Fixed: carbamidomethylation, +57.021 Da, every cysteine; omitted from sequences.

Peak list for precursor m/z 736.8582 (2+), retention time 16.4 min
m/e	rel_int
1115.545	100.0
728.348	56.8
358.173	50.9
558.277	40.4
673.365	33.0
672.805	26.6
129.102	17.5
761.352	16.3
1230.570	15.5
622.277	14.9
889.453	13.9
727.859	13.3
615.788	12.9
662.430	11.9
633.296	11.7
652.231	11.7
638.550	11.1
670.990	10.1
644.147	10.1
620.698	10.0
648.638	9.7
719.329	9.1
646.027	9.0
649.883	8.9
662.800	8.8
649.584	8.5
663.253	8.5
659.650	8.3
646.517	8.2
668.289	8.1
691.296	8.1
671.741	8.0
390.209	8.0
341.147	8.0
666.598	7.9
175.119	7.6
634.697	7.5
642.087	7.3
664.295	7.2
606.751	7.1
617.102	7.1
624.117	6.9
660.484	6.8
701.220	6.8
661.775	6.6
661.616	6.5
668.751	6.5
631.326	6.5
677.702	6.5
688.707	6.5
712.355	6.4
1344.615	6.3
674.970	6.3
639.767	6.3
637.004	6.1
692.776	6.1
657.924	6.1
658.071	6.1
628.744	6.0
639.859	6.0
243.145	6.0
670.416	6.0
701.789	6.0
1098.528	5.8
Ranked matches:
* KNDPEKQNENTR (99%)
Calculated mass: 1471.7015 Da; Error: +0.2 ppm; Share of listed intensity explained: 51%; Bond coverage: 8 of 11; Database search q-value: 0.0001; Measured neutral mass: 1471.702 Da; Residues the ladder does not order: P4-E5, N8-E9, N10-T11
Fragment assignments: 1115.545 is y9, 728.348 is prec-NH3++, 358.173 is b3, 558.277 is y9++, 672.805 is y11++, 761.352 is y6, 1230.570 is y10, 889.453 is y7, 727.859 is prec-H2O++, 615.788 is y10++, 633.296 is y5, 390.209 is y3, 341.147 is b3-NH3, 175.119 is y1, 664.295 is y11-NH3++, 1344.615 is y11, 243.145 is b2, 1098.528 is y9-NH3

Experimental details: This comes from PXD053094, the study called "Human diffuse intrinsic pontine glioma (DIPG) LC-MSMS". The analysed material came from Homo sapiens. The proteins had been digested by trypsin. Acquired on Q Exactive HF with HCD.